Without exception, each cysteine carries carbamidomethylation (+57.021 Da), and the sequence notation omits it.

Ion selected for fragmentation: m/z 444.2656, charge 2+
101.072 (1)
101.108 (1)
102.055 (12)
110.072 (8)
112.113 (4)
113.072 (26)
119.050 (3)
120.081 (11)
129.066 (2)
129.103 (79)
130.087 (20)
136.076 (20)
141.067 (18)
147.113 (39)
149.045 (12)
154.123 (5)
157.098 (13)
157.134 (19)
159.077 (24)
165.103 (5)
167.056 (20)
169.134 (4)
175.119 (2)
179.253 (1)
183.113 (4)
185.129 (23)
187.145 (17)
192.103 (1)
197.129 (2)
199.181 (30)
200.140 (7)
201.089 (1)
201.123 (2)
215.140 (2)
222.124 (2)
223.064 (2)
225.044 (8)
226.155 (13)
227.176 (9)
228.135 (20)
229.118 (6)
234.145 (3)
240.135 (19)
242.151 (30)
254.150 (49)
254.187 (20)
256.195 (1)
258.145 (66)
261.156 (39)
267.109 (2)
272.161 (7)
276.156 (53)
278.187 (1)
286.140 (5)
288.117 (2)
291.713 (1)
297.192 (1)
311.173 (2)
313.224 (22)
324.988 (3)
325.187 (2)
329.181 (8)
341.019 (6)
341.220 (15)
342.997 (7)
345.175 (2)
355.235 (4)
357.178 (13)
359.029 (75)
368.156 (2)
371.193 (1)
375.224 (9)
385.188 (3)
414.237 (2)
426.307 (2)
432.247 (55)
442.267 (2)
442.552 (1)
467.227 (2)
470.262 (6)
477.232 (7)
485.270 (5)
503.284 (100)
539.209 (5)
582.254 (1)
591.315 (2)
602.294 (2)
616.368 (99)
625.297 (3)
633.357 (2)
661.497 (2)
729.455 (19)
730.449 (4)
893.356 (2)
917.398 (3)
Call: GTILAGVEK - 99%
Modified residues: none
Chemical formula: C39H70N10O13
Monoisotopic mass: 886.5124 Da
Precursor error: +4.8 ppm
Intensity explained: 67%
Cleavages seen: 7 of 8
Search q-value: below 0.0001
Precursor neutral mass: 886.517 Da
Residues whose order the peaks leave open: G1-T2
Peak labels:
101.072	int AG-CO
101.108	immonium K
102.055	immonium E
129.066	int AG
129.103	y1-H2O
130.087	y1-NH3
141.067	b2-H2O
147.113	y1
157.098	int GV
157.134	int LA-CO
159.077	b2
185.129	int LA
187.145	int TI-CO
197.129	int TI-H2O
199.181	int IL-CO
201.123	int VE-CO
215.140	int TI
227.176	int IL
228.135	int AGV
229.118	int VE
242.151	int LAG
254.150	b3-H2O
258.145	y2-H2O
272.161	b3
276.156	y2
286.140	int GVE
341.220	int LAGV
355.235	int ILAG
357.178	int AGVE
375.224	y3
414.237	y4-H2O
432.247	y4
485.270	y5-H2O
503.284	y5
616.368	y6
729.455	y7

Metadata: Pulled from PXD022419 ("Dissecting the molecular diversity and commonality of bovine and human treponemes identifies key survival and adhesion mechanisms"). The sample: material: cell pellet. Digestion: trypsin. Acquisition instrument: Q Exactive.